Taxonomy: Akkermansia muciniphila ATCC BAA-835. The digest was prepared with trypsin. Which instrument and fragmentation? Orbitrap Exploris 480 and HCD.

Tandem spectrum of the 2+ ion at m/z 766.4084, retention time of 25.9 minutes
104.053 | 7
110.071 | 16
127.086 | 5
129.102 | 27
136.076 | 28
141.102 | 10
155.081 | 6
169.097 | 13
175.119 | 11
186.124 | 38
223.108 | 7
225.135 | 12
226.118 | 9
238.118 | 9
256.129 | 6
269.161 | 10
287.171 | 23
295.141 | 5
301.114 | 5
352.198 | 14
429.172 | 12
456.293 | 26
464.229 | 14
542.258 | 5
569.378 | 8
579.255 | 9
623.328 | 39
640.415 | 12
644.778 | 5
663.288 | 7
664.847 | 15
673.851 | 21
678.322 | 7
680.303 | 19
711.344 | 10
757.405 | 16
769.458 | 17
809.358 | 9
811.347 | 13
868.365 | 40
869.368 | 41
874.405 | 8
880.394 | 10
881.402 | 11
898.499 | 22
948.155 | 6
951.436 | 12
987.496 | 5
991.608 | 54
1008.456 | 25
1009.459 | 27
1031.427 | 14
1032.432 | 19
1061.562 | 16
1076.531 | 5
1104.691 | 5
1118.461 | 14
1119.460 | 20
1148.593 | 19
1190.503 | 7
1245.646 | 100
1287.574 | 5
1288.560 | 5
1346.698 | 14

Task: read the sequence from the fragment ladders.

Precursor neutral mass is 1530.802 Da (m/z 766.4084, charge state 2+).

y series, read from the C-terminus, beginning at water plus a proton (19.018):
y1 175.119: +156.101 = R
y? 456.293: +281.174 = a gap (residues unknown)
y? 569.378: +113.085 = L/I
y? 640.415: +71.037 = A
y? 769.458: +129.043 = E
y? 898.499: +129.041 = E
y? 1061.562: +163.063 = Y
y? 1148.593: +87.031 = S
y? 1245.646: +97.053 = P
y? 1346.698: +101.052 = T
Subtracting the last y ion from MH+: 185.11 = a gap consistent with G + K

Reading from the N-terminal end, the b series starts at a proton (1.007):
b2 186.124: +185.117 = a gap consistent with G + K
b3 287.171: +101.047 = T
b? 1076.531: +789.360 = a gap (residues unknown)

These steps get as far as (185.117 Da)TPSYEEAL(281.174 Da)R, leaving the gaps open. L stands for leucine or isoleucine, which have the same mass.

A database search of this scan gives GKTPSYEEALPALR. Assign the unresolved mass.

GK accounts for the 185.117 gap (calc. 185.116).
PAL accounts for the 281.174 gap (calc. 281.174).
Peptide mass: 1530.804 Da (calculated).

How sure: 99%
Ions assigned:
- 175.119: y1
- 456.293: y4
- 569.378: y5
- 640.415: y6
- 769.458: y7
- 898.499: y8
- 1061.562: y9
- 1148.593: y10
- 1245.646: y11
- 623.328: y11++
- 1346.698: y12
- 673.851: y12++
- 186.124: b2
- 287.171: b3
- 1076.531: b10
- 664.847: y12-H2O++
- 169.097: b2-NH3
- 269.161: b3-H2O
- 757.405: parent-H2O++
- 136.076: immonium Y
Probably co-isolated: TLHPDNMAAGPASYGMTDTMGR (3+), giving b3 352.198, y4 464.229, y5 579.255, b6 678.322, y6 680.303, b7 809.358, y7 811.347, y8 868.365, b8 880.394, b9 951.436, b10 1008.456, y9 1031.427, y10 1118.461